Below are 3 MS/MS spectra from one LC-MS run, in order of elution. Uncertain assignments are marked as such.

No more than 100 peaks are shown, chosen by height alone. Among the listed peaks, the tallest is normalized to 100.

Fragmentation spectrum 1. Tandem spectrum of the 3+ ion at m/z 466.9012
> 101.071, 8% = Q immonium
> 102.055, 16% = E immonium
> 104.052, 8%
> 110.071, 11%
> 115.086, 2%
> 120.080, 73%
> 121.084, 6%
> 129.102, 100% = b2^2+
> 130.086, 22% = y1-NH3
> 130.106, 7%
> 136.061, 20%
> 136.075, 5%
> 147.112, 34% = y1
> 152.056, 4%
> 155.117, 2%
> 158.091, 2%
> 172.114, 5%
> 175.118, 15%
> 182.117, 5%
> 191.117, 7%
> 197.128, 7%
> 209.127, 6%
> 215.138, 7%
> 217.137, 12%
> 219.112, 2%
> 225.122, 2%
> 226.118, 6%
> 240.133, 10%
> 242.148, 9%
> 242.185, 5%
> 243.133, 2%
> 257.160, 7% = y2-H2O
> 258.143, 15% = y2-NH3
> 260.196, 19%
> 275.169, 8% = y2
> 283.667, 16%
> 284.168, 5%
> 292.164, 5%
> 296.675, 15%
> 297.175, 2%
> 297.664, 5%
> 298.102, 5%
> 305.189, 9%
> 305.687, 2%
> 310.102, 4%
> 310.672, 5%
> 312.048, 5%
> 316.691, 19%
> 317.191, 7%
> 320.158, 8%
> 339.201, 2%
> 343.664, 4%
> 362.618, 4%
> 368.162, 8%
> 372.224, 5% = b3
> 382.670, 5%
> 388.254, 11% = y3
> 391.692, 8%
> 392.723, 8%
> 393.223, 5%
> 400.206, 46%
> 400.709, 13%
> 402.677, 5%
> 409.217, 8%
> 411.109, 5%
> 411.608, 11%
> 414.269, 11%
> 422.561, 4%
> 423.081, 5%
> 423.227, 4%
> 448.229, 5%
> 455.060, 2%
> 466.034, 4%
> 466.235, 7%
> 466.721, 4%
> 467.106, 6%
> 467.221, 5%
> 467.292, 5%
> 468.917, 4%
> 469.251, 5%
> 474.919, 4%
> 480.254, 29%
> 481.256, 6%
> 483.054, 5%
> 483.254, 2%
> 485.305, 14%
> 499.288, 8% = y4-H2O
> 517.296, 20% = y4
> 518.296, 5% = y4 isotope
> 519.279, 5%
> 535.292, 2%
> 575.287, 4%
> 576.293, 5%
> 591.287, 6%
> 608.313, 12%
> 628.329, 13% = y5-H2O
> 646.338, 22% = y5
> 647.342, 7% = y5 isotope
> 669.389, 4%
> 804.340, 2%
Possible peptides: {"KKDTS[+79.9663]LEELQK": "60%", "KKDT[+79.9663]SLEELQK": "40%"}

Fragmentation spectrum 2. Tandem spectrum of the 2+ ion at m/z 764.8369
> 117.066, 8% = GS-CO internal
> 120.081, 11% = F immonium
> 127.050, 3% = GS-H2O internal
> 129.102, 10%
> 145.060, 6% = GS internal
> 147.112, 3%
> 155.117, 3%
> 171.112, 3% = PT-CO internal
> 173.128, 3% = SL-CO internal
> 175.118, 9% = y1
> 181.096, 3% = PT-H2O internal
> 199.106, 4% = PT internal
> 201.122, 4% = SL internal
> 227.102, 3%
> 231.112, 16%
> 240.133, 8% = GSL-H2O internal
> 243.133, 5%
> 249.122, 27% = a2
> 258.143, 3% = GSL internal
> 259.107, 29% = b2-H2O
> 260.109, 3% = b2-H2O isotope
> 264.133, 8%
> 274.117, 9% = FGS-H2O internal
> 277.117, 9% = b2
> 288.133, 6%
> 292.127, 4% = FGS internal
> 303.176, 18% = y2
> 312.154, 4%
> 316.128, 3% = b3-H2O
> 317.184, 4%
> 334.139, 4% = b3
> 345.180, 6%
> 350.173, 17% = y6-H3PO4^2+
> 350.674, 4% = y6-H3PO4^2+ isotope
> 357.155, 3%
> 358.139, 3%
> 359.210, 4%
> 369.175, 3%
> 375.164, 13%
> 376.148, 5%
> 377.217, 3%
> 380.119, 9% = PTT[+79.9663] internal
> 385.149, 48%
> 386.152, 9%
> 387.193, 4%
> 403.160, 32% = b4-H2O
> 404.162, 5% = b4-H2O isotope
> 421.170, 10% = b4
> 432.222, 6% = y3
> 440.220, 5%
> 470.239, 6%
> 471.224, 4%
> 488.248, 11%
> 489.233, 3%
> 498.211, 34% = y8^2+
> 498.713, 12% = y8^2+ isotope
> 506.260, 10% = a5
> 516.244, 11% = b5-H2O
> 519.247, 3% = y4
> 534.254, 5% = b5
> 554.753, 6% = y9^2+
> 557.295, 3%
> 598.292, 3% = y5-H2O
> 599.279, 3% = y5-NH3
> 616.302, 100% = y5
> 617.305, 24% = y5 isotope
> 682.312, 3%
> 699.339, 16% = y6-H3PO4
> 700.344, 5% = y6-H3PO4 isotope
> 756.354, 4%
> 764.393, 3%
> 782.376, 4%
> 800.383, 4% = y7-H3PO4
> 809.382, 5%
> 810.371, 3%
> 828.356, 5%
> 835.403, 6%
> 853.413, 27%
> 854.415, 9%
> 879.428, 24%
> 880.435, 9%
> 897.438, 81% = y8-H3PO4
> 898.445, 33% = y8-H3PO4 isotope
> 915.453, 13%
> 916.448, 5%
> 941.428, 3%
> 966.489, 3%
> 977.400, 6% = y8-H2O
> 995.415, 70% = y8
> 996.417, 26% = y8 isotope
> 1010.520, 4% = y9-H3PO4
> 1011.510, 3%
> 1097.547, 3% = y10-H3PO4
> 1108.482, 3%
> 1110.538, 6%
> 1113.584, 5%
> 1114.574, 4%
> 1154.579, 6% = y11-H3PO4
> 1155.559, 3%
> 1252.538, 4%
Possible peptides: {"EFGSLPTT[+79.9663]PSEQR": "99%"}
Monoisotopic mass: 1527.6607 Da
Bonds covered: 9 of 12
Protein: Syntaxin-7 (STX7, F7ATP9)
Location: 72-84

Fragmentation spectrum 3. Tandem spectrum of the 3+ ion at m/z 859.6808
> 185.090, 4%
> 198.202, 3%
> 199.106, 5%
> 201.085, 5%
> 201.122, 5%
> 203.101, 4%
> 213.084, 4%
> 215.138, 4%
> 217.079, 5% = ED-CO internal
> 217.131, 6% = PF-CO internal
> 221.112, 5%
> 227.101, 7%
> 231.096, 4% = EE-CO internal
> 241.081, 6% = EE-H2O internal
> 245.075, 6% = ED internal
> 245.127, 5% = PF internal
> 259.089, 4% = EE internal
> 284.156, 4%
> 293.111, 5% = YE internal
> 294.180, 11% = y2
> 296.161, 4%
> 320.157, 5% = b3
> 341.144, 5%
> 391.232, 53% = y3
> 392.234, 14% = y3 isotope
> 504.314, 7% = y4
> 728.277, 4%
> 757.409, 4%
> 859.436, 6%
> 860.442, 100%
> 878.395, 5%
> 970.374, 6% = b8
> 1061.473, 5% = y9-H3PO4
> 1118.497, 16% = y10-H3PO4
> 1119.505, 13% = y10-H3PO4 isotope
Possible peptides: {"YGVYEDENYEVGS[+79.9663]DDEEIPFK": "90%"}
Monoisotopic mass: 2576.0156 Da
Bonds covered: 5 of 20

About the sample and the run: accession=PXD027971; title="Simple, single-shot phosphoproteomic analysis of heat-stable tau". The study covers Macaca mulatta and Rattus norvegicus. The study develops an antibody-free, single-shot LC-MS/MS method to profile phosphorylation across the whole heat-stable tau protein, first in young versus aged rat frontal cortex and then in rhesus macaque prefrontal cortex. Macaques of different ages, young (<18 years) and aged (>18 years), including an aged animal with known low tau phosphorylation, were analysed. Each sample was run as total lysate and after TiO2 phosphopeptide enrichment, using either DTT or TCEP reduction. Recorded for this sample: material: dorsolateral prefrontal cortex; time: 19.5 years of age; age group: aged, low tau phosphorylation; extract: heat-stable fraction, TiO2 phosphopeptide enrichment. Proteins were subjected to digestion with trypsin. Instrument for these spectra: Q Exactive.